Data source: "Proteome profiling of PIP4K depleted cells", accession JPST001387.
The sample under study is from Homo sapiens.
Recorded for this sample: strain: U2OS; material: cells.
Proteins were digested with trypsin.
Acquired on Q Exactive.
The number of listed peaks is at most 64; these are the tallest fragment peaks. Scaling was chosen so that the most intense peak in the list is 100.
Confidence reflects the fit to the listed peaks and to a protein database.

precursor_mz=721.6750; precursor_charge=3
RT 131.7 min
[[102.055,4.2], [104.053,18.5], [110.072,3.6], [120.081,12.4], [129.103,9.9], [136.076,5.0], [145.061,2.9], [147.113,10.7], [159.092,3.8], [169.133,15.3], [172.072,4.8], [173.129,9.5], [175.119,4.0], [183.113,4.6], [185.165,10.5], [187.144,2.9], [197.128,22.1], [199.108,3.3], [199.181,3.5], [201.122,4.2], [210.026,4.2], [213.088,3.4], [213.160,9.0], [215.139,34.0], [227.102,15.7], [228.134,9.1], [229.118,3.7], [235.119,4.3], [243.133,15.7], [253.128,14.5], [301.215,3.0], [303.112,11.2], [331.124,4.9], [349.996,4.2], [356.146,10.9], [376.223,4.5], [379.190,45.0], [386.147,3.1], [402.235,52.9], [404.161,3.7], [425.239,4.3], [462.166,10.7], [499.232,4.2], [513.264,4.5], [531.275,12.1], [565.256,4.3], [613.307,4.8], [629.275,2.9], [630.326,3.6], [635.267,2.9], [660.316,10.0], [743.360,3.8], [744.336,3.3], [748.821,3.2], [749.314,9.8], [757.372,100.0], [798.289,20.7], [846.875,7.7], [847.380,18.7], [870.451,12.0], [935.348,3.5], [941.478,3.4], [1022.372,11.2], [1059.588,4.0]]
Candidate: NGMTLLMMGSADALPEEPSAK
ID confidence: near certain
Calculated mass: 2162.0058 Da; Matched intensity: 62%; Backbone bonds with an ion: 10 of 20; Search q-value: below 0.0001; Source protein: Ubiquitin carboxyl-terminal hydrolase 14 (USP14, P54578); Position in protein: 65-85; Order taken from the database: N1-G2, M7-A13, P18-A20
Peak labels: imm E 102.055, imm M 104.053, y1-H2O 129.103, internal GS 145.061, y1 147.113, b2 172.072, internal TL-CO 187.144, internal TL-H2O 197.128, internal PE-CO 199.108, y2-NH3 201.122, internal TL 215.139, internal PE 227.102, b3 303.112, internal GSAD 331.124, internal PEE 356.146, y7(2+) 379.190, b4-H2O 386.147, y4 402.235, b4 404.161, b5-H2O 499.232, y5-H2O 513.264, y5 531.275, b6-NH3 613.307, b6 630.326, y6 660.316, b7-H2O 743.360, b7-NH3 744.336, y7 757.372, y8 870.451